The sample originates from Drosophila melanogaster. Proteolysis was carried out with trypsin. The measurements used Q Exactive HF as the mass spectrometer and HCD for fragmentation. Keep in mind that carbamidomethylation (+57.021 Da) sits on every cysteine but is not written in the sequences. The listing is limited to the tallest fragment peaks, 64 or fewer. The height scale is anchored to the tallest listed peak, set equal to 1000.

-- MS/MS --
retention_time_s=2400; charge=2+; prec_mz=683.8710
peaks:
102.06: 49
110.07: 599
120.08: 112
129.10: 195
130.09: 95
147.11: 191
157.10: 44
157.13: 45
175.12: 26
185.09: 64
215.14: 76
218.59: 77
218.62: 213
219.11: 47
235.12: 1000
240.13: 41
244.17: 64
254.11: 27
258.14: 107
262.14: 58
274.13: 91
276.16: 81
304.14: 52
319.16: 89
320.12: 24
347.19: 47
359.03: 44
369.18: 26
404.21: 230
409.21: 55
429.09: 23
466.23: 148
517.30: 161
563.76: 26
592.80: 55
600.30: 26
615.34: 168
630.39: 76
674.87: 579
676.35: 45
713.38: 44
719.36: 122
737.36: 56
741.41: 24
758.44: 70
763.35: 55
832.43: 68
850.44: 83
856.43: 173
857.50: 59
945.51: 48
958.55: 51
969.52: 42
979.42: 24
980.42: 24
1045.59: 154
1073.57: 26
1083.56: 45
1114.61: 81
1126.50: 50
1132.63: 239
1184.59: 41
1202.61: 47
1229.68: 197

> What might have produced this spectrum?
#1 HPSSTVQILGAEK 0.99

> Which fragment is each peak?
102.06 (immonium E), 110.07 (immonium H), 129.10 (y1-H2O), 130.09 (y1-NH3), 147.11 (y1), 157.10 (internal-PS-CO), 185.09 (internal-PS), 235.12 (b2), 258.14 (y2-H2O), 276.16 (y2), 304.14 (b3-H2O), 347.19 (y3), 369.18 (b7(2+)), 404.21 (y4), 517.30 (y5), 600.30 (internal-PSSTVQ), 615.34 (y12(2+)), 630.39 (y6), 674.87 (p-H2O(2+)), 719.36 (b7-H2O), 737.36 (b7), 741.41 (y7-NH3), 758.44 (y7), 832.43 (b8-H2O), 850.44 (b8), 857.50 (y8), 945.51 (b9-H2O), 958.55 (y9), 1045.59 (y10), 1073.57 (b11-H2O), 1114.61 (y11-H2O), 1132.63 (y11), 1202.61 (b12-H2O), 1229.68 (y12)

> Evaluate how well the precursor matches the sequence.
A theoretical m/z of 683.8699 puts the error at +1.6 ppm.

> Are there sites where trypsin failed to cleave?
It has none.

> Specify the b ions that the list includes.
b2, b7 and b8.